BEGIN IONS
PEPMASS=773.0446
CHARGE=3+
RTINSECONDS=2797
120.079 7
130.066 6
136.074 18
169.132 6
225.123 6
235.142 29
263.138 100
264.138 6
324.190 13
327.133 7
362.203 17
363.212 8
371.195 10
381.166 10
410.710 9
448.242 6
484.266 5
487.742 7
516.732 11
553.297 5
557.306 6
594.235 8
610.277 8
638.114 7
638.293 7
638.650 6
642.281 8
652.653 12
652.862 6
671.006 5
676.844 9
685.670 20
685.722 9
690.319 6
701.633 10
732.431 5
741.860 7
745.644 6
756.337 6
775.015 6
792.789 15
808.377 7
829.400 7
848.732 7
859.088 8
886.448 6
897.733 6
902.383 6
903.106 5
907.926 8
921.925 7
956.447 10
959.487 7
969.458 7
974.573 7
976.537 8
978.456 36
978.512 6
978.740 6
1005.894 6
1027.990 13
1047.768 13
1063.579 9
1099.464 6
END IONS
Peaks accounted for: no assignments
First choice: no peptide assigned

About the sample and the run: Sampled organism(s): Homo sapiens. Proteomic effects of CRISPR/Cas9-mediated POR knockdown in the human hepatic cell line HepaRG were studied. Two independent POR knockdown lines were compared with a vector control line using label-free LC-MS/MS, with three biological replicates each. The sample: strain: HepaRG; material: differentiated HepaRG cells; genotype: vector control. Digested with trypsin. The mass spectrometer was 6550 iFunnel Q-TOF LC/MS.